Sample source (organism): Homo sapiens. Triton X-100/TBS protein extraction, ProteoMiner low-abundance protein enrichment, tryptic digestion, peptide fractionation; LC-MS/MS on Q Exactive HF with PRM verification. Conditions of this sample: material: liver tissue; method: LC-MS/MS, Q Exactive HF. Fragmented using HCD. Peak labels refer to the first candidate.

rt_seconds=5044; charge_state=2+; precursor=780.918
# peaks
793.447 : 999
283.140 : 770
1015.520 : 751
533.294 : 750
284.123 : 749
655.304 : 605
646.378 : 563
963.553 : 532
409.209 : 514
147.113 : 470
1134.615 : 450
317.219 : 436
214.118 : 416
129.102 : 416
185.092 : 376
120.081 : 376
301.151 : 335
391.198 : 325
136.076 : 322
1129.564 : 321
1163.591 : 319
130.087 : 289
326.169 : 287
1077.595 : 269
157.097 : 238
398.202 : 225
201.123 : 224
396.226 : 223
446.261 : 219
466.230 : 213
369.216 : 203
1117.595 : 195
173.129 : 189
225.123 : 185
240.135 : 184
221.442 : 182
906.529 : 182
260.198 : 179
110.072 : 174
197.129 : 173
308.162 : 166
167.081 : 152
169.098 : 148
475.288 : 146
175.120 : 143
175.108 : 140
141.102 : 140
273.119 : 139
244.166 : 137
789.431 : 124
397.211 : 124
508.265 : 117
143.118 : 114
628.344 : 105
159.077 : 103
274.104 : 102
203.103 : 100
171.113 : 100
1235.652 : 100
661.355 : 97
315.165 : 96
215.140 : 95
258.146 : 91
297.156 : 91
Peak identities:
120.08 immonium F
129.10 y1-H2O
130.09 y1-NH3
143.12 internal-GL-CO
147.11 y1
159.08 internal-TG
171.11 internal-GL
173.13 internal-LS-CO
175.11 internal-TT-CO
185.09 internal-TT-H2O
197.13 a2
201.12 internal-LS
203.10 internal-TT
215.14 internal-LT
225.12 b2
260.20 y2
273.12 internal-TGN
274.10 internal-SEG
308.16 b3-H2O
317.22 y3
326.17 b3
409.21 b4-H2O
446.26 y4
466.23 b5-H2O
533.29 y5
646.38 y6
655.30 b7
793.45 y7
906.53 y8
963.55 y9
1077.60 y10
1117.60 y11-NH3
1134.62 y11
Best hit: (-17.03)-QLTTGNGLFLSEGLK (99%)
Modified residues: cyclisation to pyroglutamate on the N-terminus
Backbone bonds with an ion: 13 of 14
From protein: Alpha-1-antitrypsin (SERPINA1, P01009)
Measured neutral mass: 1559.821 Da